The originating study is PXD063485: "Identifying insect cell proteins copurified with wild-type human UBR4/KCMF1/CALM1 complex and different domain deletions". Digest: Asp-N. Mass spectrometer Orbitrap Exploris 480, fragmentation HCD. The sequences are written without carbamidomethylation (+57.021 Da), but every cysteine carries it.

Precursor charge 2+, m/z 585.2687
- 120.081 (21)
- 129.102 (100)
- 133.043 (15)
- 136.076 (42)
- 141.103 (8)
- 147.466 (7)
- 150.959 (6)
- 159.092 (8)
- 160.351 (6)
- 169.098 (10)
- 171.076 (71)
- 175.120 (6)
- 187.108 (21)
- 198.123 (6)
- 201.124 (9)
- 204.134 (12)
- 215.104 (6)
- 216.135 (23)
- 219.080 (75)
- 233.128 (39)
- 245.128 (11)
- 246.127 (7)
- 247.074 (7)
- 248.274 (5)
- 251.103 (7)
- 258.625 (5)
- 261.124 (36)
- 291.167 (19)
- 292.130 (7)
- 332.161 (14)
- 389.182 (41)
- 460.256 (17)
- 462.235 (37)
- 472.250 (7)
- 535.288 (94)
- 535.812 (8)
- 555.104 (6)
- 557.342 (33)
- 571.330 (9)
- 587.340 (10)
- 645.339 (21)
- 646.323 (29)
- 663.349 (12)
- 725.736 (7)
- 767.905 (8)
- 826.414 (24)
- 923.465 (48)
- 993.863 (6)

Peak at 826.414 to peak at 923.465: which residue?
Gap: 97.051 | Match: proline (P) | Residue mass: 97.053

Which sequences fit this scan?
DMPYQPFSKG
Estimated confidence: 0.99

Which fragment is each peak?
immonium F = 120.081; immonium Y = 136.076; y2-NH3+ = 187.108; int. SK-H2O = 198.123; y2+ = 204.134; int. SK = 216.135; a2+ = 219.080; int. PY-CO = 233.128; int. PF = 245.128; b2+ = 247.074; int. PY = 261.124; y3+ = 291.167; int. YQ = 292.130; int. PFS = 332.161; int. PYQ = 389.182; int. PFSK = 460.256; y8++ = 462.235; y5+ = 535.288; y6-H2O+ = 645.339; y6-NH3+ = 646.323; y6+ = 663.349; y7+ = 826.414; y8+ = 923.465

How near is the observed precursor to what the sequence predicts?
The calculated m/z is 585.2684, so the error is +0.5 ppm.

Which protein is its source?
Eukaryotic translation initiation factor 3 subunit D (LOC113492047, A0A7E5VA16), residues 37 to 46.

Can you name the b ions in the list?
b2.

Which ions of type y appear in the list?
y2, y3, y5, y6, y7 and y8.